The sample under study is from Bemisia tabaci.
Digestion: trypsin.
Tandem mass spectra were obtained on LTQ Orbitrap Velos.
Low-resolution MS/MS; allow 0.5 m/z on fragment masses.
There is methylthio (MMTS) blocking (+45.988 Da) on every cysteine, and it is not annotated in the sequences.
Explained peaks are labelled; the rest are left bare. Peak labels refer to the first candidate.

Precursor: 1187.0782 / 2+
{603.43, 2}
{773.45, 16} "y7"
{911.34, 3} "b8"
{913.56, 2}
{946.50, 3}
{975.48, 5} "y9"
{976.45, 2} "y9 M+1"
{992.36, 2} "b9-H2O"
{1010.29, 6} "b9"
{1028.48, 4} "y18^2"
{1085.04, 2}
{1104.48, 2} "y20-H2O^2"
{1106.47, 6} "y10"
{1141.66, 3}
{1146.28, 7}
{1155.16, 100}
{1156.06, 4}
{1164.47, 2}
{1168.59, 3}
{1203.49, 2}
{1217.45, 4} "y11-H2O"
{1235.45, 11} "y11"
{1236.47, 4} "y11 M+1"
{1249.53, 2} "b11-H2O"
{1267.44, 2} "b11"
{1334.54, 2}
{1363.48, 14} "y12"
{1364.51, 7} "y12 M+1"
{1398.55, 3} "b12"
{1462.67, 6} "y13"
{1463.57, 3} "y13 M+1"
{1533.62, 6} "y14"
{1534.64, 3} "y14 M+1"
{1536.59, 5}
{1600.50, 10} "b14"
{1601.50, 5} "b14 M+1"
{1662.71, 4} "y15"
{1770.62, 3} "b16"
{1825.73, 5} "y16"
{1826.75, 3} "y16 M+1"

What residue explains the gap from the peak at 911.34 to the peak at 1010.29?
The spacing of 98.95 matches valine (V), whose residue mass is 99.07.

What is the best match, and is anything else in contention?
1. M(+15.99)GLTEYEAVKEMSDGITELIK | 99%

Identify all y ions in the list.
y7, y9, y10, y11, y12, y13, y14, y15, y16 and y18.